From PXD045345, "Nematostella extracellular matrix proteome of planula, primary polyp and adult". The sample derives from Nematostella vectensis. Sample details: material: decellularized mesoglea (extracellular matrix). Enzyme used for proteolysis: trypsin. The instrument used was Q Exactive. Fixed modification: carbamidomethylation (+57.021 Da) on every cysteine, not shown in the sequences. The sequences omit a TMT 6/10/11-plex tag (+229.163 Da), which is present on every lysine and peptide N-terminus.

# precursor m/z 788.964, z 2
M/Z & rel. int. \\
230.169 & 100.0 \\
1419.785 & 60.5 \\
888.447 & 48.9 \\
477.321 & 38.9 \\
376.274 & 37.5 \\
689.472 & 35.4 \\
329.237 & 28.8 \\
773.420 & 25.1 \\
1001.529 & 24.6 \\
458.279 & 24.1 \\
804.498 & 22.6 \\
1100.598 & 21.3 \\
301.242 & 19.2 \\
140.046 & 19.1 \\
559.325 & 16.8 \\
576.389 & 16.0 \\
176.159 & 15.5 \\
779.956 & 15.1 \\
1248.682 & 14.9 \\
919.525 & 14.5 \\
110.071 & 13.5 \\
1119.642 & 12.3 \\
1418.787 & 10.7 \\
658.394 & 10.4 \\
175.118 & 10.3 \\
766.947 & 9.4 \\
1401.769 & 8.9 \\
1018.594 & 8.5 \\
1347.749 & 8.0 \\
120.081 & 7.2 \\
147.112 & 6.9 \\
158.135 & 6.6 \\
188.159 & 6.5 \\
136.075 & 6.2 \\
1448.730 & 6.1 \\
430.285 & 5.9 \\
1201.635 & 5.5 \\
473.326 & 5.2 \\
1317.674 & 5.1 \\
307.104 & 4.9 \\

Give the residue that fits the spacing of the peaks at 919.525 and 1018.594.
The match is valine (V): gap 99.069, residue mass 99.068.

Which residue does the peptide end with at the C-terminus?
That is lysine (K).

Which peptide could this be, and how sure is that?
VETVDDLVTK
Match confidence: 0.99
Alternative assignments: none

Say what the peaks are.
376.274 (y(1) +K), 477.321 (y(2) +T), 576.389 (y(3) +V), 689.472 (y(4) +L), 804.498 (y(5) +D), 919.525 (y(6) +D), 1018.594 (y(7) +V), 1119.642 (y(8) +T), 1248.682 (y(9) +E), 329.237 (b(1) +V), 458.279 (b(2) +E), 559.325 (b(3) +T), 658.394 (b(4) +V), 773.420 (b(5) +D), 888.447 (b(6) +D), 1001.529 (b(7) +L), 1100.598 (b(8) +V), 1201.635 (b(9) +T), 301.242 (a(1)), 430.285 (a(2)), 779.956 (precursor-H2O++), 230.169 (cleaved tag)